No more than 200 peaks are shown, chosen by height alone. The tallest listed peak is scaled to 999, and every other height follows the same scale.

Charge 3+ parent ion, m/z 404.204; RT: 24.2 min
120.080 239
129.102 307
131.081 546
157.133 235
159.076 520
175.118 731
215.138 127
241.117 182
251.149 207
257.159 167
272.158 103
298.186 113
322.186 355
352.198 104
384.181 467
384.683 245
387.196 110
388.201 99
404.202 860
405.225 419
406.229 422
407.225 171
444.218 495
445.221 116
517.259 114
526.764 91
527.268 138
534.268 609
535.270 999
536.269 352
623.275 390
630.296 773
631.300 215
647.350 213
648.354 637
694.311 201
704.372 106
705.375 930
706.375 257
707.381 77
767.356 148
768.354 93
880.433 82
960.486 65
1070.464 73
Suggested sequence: GTATLHWGPDR
Confidence in the match: 0.99
Chemical formula: C53H79N17O16
Monoisotopic mass: 1209.5891 Da
Explained intensity: 40%
Backbone bonds with an ion: 7 of 10
Peaks accounted for: 131.081 a2 | 159.076 b2 | 175.118 y1 | 352.198 TLH internal | 384.181 y6^2+ | 384.683 y6^2+ isotope | 387.196 y3 | 404.202 precursor^3+ | 444.218 y4 | 445.221 y4 isotope | 526.764 y9^2+ | 630.296 y5 | 631.300 y5 isotope | 767.356 y6 | 768.354 y6 isotope | 880.433 y7
Likely also present: TGLEMVR, charge 2, m/z 403.22; its peaks: 272.158 b3 | 405.225 y3 | 534.268 y4 | 647.350 y5 | 704.372 y6

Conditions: Biological source: Mycolicibacterium smegmatis. The enzyme used for digestion was trypsin. How were the spectra acquired? On Orbitrap Fusion Lumos, using HCD.